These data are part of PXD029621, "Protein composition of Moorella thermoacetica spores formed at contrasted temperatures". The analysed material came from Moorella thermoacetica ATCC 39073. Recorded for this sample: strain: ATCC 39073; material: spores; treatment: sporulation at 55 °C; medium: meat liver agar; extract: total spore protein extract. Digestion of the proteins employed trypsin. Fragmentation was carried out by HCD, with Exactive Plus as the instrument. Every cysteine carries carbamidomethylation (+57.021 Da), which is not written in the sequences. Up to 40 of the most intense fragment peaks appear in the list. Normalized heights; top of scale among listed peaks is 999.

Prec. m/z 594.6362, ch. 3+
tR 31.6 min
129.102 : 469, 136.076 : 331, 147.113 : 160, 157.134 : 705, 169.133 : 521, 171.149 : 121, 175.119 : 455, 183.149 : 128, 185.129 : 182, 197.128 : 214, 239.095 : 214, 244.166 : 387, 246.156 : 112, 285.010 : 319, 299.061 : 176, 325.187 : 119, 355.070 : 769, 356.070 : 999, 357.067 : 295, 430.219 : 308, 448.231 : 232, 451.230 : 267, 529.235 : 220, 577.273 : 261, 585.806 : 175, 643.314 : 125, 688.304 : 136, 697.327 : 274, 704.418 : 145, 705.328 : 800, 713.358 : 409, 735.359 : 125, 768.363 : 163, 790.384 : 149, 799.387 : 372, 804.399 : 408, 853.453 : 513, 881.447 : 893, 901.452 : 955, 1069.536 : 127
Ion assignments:
175.119 y1
246.156 y2
448.231 y3
577.273 y4
705.328 y5
804.399 y6
901.452 y7
451.230 y7^2
1069.536 y9
735.359 y12^2
799.387 y13^2
185.129 b2
713.358 b6
881.447 b8
430.219 y3-H2O
688.304 y5-NH3
790.384 y13-H2O^2
157.134 a2
853.453 a8
169.133 internal-PV-CO
197.128 internal-PV
325.187 internal-PVQ
529.235 internal-QERD
Matches:
1. AIQERDPAPVQEW(ox)AR, probability 90%
Formula: C77H120N24O25
Mass error: +0.6 ppm
Explained intensity: 62%
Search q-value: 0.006
Protein: 5-methyltetrahydrofolate:corrinoid/iron-sulfur protein co-methyltransferase (acsE, Q46389)
Neutral mass: 1780.887 Da
Residues whose order the peaks leave open: A1-I2, E4-D6, P7-A8